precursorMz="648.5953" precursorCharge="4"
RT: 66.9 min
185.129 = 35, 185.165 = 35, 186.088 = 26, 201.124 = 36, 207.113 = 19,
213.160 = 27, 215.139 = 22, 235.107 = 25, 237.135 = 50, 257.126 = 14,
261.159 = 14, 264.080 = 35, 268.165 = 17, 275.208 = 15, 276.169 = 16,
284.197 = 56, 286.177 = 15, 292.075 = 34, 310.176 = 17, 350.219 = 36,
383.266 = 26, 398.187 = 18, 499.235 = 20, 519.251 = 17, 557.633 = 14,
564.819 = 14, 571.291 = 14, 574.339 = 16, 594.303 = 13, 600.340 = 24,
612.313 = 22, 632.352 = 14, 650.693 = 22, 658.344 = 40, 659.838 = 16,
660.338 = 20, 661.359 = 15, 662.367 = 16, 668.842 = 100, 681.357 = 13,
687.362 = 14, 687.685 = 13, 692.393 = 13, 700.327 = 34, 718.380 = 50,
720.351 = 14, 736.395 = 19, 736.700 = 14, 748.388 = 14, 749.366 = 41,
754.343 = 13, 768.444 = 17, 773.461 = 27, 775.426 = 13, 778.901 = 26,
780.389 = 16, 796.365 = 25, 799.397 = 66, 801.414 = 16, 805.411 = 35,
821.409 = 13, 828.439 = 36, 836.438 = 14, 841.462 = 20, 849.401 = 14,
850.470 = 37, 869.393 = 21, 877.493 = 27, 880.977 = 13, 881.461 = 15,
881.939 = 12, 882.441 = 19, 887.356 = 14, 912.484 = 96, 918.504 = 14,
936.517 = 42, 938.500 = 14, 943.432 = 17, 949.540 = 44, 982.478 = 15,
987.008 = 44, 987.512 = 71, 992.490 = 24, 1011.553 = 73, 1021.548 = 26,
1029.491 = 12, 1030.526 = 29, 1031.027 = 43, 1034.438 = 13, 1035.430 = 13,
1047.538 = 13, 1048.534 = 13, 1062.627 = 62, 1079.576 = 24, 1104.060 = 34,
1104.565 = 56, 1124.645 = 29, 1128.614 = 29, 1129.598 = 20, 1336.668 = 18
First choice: AITVFSPDGHLFQVE(+14.02)YAQEAVKK (prob. 85%)
Mods: methylation on E15; Chemical formula: C120H183N29O35; Calculated mass: 2590.3431 Da; Matched intensity: 25%; Bonds covered: 10 of 22; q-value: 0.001
Matched peaks: 987.512: y(17)++ iso1; 1104.565: y(19)++ iso1; 718.380: y(12)-H2O++; 987.008: y(17)++; 1031.027: y(18)++ iso1; 936.517: y(8); 658.344: y(17)+++; 828.439: b(15)++; 185.129: b(2); 1104.060: y(19)++; 1030.526: y(18)++; 773.461: y(7); 1079.576: y(9); 268.165: b(3)-H2O; 286.177: b(3); 275.208: y(2); 687.362: y(18)+++; 748.388: b(14)-NH3++; 918.504: y(8)-H2O; 880.977: y(15)++; 775.426: y(13)-NH3++

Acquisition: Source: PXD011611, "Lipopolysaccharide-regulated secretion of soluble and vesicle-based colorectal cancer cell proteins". The sample under study is from Homo sapiens. Conditions of this sample: health: colorectal cancer. Proteolysis was carried out with trypsin. Peptides were fragmented with HCD and the spectra were recorded on Q Exactive.